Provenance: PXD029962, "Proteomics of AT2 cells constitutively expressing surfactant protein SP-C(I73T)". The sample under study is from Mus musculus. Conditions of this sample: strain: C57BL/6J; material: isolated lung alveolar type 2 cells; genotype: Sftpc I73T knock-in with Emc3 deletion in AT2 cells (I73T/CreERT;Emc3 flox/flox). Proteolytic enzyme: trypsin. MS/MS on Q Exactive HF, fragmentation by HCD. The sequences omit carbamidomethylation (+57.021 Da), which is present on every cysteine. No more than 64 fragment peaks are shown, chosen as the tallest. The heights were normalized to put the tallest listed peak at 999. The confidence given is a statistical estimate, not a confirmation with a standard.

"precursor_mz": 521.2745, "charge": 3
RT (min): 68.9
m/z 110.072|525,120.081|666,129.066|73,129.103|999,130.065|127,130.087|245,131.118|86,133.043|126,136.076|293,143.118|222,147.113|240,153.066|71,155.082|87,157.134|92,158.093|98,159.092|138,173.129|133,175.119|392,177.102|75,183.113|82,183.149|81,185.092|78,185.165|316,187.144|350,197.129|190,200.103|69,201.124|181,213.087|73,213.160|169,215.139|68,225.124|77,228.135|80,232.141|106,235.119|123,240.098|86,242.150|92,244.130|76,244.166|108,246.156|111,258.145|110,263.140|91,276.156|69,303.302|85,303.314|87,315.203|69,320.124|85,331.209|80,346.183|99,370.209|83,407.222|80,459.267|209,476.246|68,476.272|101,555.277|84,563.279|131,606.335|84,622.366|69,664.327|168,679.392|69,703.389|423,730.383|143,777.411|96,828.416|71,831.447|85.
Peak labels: 175.119 is y1 | 246.156 is y2 | 476.246 is y4 | 563.279 is y5 | 664.327 is y6 | 777.411 is y7 | 242.150 is b2 | 370.209 is b3 | 158.093 is y1-NH3 | 225.124 is b2-NH3 | 133.043 is Imm-C(cam)
Interpretation: LQQLCAALTSTEAR
How sure: 0.90
PTMs: only the fixed ones | Chemical formula: C64H112N20O23S | Calculated monoisotopic mass: 1560.7930 Da | Precursor mass error: +5.6 ppm | Intensity explained: 15% | Cleavages seen: 8 of 13 | Protein: Pericentrin (Pcnt, P48725) | Residues: 2180-2193 | Species: Mus musculus | Neutral mass: 1560.802 Da | Stretches of unproven order: L1-Q2, L4-A7, T11-E12